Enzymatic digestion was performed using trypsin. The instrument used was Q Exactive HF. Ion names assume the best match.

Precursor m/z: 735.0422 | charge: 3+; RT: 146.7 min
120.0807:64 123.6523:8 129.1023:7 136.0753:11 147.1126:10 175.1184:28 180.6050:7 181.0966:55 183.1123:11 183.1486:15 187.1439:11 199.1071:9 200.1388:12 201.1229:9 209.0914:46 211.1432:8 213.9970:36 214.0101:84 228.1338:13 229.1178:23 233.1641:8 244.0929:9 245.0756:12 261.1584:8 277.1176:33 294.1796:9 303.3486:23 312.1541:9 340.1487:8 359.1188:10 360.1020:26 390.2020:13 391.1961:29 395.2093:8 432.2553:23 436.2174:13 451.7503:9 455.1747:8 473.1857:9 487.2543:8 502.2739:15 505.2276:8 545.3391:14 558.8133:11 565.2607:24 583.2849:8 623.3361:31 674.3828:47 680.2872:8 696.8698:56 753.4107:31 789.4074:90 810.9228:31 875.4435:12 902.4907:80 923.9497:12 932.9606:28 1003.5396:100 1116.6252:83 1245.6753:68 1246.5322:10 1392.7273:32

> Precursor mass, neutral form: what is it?
Using (m/z − 1.00728) × 3, the mass is 2202.105 Da.

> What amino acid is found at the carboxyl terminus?
R, arginine.

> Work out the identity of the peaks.
y1 (175.1184); y3 (432.2553); y4 (545.3391); y5 (674.3828); y6 (789.4074); y6++ (395.2093); y7 (902.4907); y7++ (451.7503); y8 (1003.5396); y8++ (502.2739); y9 (1116.6252); y9++ (558.8133); y10 (1245.6753); y10++ (623.3361); y11 (1392.7273); y11++ (696.8698); y12++ (753.4107); y13++ (810.9228); y14++ (875.4435); y15-NH3++ (923.9497); b2-H2O (209.0914); b4-H2O (436.2174); b5-H2O (565.2607); b6-H2O (680.2872); a2 (199.1071); int PL-CO (183.1486); int LN-CO (200.1388); int DL-CO (201.1229); int PL (211.1432); int LN (228.1338); int DL (229.1178); int LF-CO (233.1641); int NE (244.0929); int ED (245.0756); int LF (261.1584); int FE (277.1176); int NED (359.1188); int LFE (390.2020); int EDLF (505.2276); imm(F) (120.0807)

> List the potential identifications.
EPLNEDLFELTLDEIKER - 99%